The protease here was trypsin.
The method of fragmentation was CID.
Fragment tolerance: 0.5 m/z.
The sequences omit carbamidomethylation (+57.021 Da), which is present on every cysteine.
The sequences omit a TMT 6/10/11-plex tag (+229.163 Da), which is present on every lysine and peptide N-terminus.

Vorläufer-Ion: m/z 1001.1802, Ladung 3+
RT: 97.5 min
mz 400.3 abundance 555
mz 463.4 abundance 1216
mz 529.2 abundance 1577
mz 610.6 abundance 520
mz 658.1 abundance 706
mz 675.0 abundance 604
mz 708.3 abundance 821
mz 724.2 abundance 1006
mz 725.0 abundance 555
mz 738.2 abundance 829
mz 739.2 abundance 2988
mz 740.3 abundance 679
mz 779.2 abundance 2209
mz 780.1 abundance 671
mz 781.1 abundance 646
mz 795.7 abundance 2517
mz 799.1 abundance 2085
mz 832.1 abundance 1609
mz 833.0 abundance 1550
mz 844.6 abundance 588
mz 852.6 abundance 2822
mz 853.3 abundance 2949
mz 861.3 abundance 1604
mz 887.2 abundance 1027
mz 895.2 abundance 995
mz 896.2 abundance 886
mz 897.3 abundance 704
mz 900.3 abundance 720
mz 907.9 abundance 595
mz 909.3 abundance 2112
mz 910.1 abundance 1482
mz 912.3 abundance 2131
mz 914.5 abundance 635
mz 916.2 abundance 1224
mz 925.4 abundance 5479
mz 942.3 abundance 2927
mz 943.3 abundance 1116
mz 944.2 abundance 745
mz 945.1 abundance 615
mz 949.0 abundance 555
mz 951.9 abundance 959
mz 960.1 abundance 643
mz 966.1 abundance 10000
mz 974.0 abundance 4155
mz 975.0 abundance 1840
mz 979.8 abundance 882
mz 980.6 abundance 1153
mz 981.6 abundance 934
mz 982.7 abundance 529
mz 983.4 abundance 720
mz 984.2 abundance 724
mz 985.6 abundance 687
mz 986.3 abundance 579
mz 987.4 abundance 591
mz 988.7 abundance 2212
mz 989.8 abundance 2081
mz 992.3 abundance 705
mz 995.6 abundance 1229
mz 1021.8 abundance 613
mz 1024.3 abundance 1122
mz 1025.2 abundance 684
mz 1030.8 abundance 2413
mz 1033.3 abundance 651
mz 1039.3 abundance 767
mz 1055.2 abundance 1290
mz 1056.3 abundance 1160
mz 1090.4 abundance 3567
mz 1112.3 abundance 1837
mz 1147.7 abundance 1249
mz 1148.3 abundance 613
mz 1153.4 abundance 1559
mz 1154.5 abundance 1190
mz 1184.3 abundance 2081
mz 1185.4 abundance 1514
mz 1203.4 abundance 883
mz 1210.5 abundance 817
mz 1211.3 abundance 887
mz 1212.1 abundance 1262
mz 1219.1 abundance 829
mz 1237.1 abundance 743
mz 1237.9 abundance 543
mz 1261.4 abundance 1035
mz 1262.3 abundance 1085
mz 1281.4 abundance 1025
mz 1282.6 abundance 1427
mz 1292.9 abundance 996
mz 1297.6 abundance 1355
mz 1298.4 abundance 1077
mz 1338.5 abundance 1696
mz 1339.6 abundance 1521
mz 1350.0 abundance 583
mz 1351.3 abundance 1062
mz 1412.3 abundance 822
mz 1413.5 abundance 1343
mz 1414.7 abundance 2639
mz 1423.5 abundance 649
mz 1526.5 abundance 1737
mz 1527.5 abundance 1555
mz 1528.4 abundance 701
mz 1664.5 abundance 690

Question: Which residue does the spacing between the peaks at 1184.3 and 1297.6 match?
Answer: The two peaks differ by 113.3; this matches leucine or isoleucine (L/I), residue mass 113.1.

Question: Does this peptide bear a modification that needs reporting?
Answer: No.

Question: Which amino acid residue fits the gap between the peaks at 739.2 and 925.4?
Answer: The step is 186.2; tryptophan (W) has residue mass 186.1 and matches it.

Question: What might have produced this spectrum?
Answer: AVEPLWVEGAGHNDIELYAQYLER
Probability: 99%
Next best: none

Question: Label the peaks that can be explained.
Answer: 708.3: y5 | 779.2: y6 | 942.3: y7 | 1055.2: y8 | 1184.3: y9 | 1297.6: y10 | 1526.5: y12 | 832.1: y13(2+) | 861.3: y14(2+) | 1039.3: y18(2+) | 1237.1: y21(2+) | 1351.3: y23(2+) | 529.2: b3 | 739.2: b5 | 925.4: b6 | 1024.3: b7 | 1153.4: b8 | 1210.5: b9 | 1281.4: b10 | 1338.5: b11 | 738.2: b12(2+) | 909.3: b15(2+) | 974.0: b16(2+) | 1147.7: b19(2+) | 1211.3: b20(2+) | 1350.0: b22(2+) | 900.3: b15-18(2+) | 740.3: b5 iso1 | 780.1: y6 iso1 | 943.3: y7 iso1 | 1025.2: b7 iso1 | 1154.5: b8 iso1 | 1185.4: y9 iso1 | 1298.4: y10 iso1 | 1339.6: b11 iso1 | 1527.5: y12 iso1

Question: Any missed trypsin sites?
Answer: There are none.